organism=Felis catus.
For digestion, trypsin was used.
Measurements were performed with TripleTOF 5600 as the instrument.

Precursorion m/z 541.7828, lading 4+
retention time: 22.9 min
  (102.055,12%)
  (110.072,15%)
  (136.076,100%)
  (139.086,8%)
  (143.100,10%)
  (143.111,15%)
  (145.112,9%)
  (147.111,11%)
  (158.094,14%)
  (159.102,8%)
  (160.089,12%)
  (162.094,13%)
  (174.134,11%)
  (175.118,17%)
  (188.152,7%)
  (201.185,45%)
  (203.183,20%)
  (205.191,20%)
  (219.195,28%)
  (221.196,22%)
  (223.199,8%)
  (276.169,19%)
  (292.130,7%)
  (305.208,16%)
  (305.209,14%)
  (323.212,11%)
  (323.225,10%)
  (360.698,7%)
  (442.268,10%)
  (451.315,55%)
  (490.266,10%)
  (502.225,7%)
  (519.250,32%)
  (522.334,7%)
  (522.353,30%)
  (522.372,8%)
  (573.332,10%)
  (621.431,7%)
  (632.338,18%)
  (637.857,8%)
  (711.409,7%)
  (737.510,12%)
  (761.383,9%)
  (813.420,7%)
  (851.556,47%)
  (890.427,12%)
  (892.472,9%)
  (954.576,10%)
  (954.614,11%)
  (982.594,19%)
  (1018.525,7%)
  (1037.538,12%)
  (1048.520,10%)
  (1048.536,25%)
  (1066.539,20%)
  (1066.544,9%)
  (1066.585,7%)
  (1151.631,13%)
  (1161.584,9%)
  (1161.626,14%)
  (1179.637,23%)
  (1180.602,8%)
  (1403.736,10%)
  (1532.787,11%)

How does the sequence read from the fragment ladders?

Precursor record: m/z 541.7828 | charge 4+ | neutral mass 2163.102 Da.

For the y series, read from the C-terminus and start from water plus a proton (19.018):
y1 175.118: +156.100 = R
y2 276.169: +101.051 = T
y4 519.250: +243.081 = a gap that could be D + Q, or E + N, or G + W
y5 632.338: +113.088 = L/I
y6 761.383: +129.045 = E
y7 890.427: +129.044 = E
Between the last y ion and the whole peptide (MH+): 1273.68 = residues left unassigned

In the b series, reading runs from the N-terminus and begins at a proton (1.007):
b1 737.510: +736.503 = K(+304.21) with the terminal +304.21
b2 851.556: +114.046 = N
b3 982.594: +131.038 = M
b ion 1403.736: +421.142 = residues left unassigned
b ion 1532.787: +129.051 = E

The complement of y 890.427 lies 292.10 from b 982.594: a gap that could be E + Y

That gives (+304.21)-K(+304.21)NM(292.10 Da)EEL(243.081 Da)TR; these steps do not settle the rest. L is written for L/I.

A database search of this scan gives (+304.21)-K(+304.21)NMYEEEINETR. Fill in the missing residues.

YE accounts for the 292.10 gap (calc. 292.106).
NE accounts for the 243.081 gap (calc. 243.086).
Peptide mass: 2163.109 Da (calculated).

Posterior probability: 99%
Peak labels:
- 102.06: immonium E
- 136.08: immonium Y
- 158.09: y1-NH3
- 175.12: y1
- 276.17: y2
- 502.23: y4-NH3
- 519.25: y4
- 573.33: b4^2+
- 632.34: y5
- 637.86: b5^2+
- 737.51: b1
- 761.38: y6
- 851.56: b2
- 890.43: y7
- 954.61: a3
- 982.59: b3
- 1403.74: b6
- 1532.79: b7